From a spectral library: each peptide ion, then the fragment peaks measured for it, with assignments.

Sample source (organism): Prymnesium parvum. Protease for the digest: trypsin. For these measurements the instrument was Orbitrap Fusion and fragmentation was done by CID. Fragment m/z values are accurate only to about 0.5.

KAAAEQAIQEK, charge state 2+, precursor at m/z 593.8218
[585.40,100];
[576.32,80];
[1058.54,68] y10+;
[291.15,41] b6-H2O++;
[987.53,41] y9+;
[292.16,31];
[1059.55,27] y10+ 13C;
[783.43,24] b8+;
[916.49,23] y8+;
[929.60,21];
[845.48,20] y7+;
[387.16,19] y3-NH3+;
[421.22,19];
[911.48,19] b9+;
[716.34,18] y6+;
[403.27,18];
[1040.54,17] b10+;
[404.21,16] y3+;
[430.16,15];
[555.83,15];
[555.25,14];
[584.72,14] parent-H2O++;
[1041.59,13] b10+ 13C;
[988.59,13] y9+ 13C;
[276.22,13] y2+;
[617.38,13];
[471.21,12] b5+;
[730.49,12];
[670.36,11] b7+;
[699.34,11] y6-NH3+;
[588.40,11] y5+;
[386.31,11];
[204.17,10];
[240.11,10];
[917.50,10] y8+ 13C;
[577.18,10];
[258.12,10] y2-H2O+;
[429.20,9];
[303.21,9];
[373.13,8];
[311.27,8];
[420.28,8];
[717.44,8] y6+ 13C;
[530.18,8];
[517.27,8] y4+;
[558.20,7];
[546.31,7];
[329.14,7];
[400.06,6];
[859.63,6];
[304.13,6];
[271.20,6] b3+;
[402.29,6];
[912.43,6] b9+ 13C;
[342.09,6] b4+;
[391.19,6];
[448.22,6];
[385.26,6];
[447.16,5];
[419.98,5];
[784.52,5] b8+ 13C;
[355.08,5];
[256.09,5];
[372.04,5]
Conf.: high

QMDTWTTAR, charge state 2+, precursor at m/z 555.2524
[546.12,100] parent-H2O++;
[448.22,12] y4+;
[675.34,11];
[546.77,10];
[537.16,10];
[537.75,9];
[347.17,8];
[634.31,7];
[882.36,7];
[746.38,7] b6-NH3+;
[469.23,6];
[343.28,5];
[459.12,5] b4-NH3+;
[676.39,5];
[627.19,5];
[604.36,5];
[245.15,5];
[227.16,4];
[461.76,4];
[490.80,4];
[833.37,4] y7-NH3+;
[883.37,3];
[199.20,3];
[645.20,3] b5-NH3+;
[865.40,3];
[962.38,3];
[644.33,3] b5-H2O+;
[475.28,3];
[823.50,3];
[246.20,3];
[462.26,3];
[434.24,3];
[317.28,3];
[469.81,3];
[416.19,3];
[850.48,3] y7+;
[310.18,2];
[465.25,2];
[388.19,2];
[505.22,2];
[532.28,2];
[286.09,2];
[411.26,2];
[338.28,2];
[491.27,2];
[433.13,2];
[363.19,2];
[497.69,2];
[461.16,2];
[269.12,2];
[834.42,2] y7-NH3+ 13C;
[528.69,2];
[864.52,2];
[678.44,2];
[409.25,2];
[345.11,2];
[455.34,1];
[276.21,1];
[632.17,1];
[489.18,1];
[498.22,1];
[460.16,1] b4-NH3+ 13C;
[735.37,1];
[543.39,1]
Conf.: high

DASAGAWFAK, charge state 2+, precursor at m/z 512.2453
[503.77,100];
[680.35,49];
[838.50,44];
[504.27,34];
[751.40,25];
[395.74,24];
[327.19,23] b4-H2O+;
[187.10,18] b2+;
[679.37,16] y6+;
[419.72,15];
[839.49,13];
[345.12,12] b4+;
[274.15,11] b3+;
[681.34,11];
[159.07,11];
[552.30,10];
[328.11,10];
[500.38,10];
[256.13,9] b3-H2O+;
[411.73,9];
[365.28,9] y3+;
[750.43,9] y7+;
[837.44,8] y8+;
[878.38,8];
[395.23,8];
[752.38,7];
[790.43,7];
[501.26,7];
[551.27,7] y4+;
[623.36,7];
[494.78,7];
[571.33,7];
[473.17,6] b6+;
[272.20,6];
[570.76,6];
[504.76,6];
[385.26,6];
[779.46,6];
[396.22,6];
[474.17,6];
[455.23,5] b6-H2O+;
[366.20,5];
[507.26,5];
[411.19,5];
[399.69,5];
[662.38,5] y6-NH3+;
[346.17,5];
[495.23,5];
[402.15,5] b5+;
[598.56,5];
[410.70,4];
[614.32,4];
[188.05,4];
[655.87,4];
[841.40,4];
[699.42,4];
[631.73,4];
[275.09,4];
[622.35,4] y5+;
[789.34,4];
[496.34,4];
[218.17,4] y2+;
[570.23,4];
[420.26,4]
Conf.: high